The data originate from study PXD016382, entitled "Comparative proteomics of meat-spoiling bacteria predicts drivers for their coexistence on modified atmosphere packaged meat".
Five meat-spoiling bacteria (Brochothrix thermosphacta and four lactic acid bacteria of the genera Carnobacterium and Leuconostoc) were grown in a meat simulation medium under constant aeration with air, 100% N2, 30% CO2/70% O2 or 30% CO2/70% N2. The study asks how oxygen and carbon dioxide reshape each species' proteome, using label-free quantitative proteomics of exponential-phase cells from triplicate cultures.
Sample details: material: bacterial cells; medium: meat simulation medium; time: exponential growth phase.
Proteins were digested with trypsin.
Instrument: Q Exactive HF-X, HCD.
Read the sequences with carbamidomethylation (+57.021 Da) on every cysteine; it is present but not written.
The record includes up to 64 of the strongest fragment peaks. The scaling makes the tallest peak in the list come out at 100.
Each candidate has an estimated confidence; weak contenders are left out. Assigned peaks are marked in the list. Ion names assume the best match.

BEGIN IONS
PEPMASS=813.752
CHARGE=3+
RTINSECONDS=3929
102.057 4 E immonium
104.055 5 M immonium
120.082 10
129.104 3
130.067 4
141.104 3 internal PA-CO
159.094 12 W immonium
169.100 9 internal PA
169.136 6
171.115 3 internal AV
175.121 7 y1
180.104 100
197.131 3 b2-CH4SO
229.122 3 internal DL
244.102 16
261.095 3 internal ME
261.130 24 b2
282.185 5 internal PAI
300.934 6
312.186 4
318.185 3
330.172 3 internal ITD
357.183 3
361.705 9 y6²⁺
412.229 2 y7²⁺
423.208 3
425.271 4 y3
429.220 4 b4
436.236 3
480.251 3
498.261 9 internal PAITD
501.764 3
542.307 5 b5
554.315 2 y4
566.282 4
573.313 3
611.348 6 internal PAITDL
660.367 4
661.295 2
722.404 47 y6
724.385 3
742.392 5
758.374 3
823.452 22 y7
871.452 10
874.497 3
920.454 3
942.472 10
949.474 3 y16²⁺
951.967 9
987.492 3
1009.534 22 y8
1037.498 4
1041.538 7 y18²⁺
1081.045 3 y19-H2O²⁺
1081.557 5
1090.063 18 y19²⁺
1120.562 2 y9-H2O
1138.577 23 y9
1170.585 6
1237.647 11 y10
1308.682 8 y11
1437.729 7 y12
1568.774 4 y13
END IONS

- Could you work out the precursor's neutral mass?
  Take the m/z, subtract 1.00728, multiply what remains by 3, and you get 2438.234 Da.

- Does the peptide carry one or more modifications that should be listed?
  Yes, it carries oxidation on M2.

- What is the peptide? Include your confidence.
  {"LM[Oxidation]PAITDLMEAVEWTPAELHR": 0.99}

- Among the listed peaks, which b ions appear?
  b2, b4 and b5.

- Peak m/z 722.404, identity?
  The annotation at m/z 722.404 is y6, which stands for the last 6 residues (PAELHR), charge 1+.

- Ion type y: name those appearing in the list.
  y1, y3, y4, y6, y7, y8, y9, y10, y11, y12, y13, y16, y18 and y19.